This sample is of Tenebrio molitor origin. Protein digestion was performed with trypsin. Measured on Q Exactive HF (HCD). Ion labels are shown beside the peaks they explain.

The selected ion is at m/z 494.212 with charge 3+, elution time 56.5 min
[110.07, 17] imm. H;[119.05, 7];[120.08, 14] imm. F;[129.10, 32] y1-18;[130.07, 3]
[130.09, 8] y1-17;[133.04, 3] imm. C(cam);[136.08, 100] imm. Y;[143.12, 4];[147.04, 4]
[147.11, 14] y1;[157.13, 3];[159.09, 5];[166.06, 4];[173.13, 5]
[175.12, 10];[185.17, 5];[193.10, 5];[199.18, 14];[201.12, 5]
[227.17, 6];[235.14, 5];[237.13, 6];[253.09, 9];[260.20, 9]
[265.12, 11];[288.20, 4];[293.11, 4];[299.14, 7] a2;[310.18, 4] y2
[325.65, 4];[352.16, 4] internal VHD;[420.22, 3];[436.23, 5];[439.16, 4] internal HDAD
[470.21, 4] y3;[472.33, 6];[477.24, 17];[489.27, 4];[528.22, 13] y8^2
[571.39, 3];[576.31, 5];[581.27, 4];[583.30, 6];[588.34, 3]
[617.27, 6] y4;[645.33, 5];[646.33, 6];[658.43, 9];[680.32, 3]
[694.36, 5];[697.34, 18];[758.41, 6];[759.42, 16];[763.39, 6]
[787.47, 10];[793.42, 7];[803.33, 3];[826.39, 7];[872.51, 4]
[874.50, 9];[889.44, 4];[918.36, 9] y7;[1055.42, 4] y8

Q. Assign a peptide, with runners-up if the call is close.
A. YYVHDADFC(cam)YK
Posterior probability: 0.99
Not ruled out: nothing close
Probable second peptide in the scan: SQIHDIVLVGGSTR/3 at m/z 494.61, with y1 175.12, y4 420.22, y5 477.24, y6 576.31, b5 581.27, b6 694.36, b7 793.42